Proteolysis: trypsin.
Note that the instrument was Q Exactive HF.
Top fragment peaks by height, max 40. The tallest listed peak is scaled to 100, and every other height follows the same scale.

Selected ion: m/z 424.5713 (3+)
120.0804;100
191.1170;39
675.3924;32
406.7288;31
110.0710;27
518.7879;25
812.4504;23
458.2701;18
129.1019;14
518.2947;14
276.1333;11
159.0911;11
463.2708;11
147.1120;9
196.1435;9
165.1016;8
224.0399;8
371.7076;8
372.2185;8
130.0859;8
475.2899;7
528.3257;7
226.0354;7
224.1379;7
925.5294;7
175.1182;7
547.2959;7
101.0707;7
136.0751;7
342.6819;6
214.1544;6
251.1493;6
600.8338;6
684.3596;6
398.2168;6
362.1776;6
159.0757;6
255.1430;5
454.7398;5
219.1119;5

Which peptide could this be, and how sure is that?
AFQLHFRPQK
Estimated probability: 0.99

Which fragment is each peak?
mz,ion
147.1120,y1
528.3257,y4
675.3924,y5
812.4504,y6
406.7288,y6(2+)
925.5294,y7
463.2708,y7(2+)
600.8338,y9(2+)
219.1119,b2
129.1019,y1-H2O
130.0859,y1-NH3
398.2168,y6-NH3(2+)
518.7879,y8-NH3(2+)
191.1170,a2
251.1493,int(LH)
276.1333,int(FQ)
101.0707,imm. Q
110.0710,imm. H
120.0804,imm. F

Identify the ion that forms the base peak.
m/z 120.0804 is labelled imm. F, which refers to the immonium ion of phenylalanine.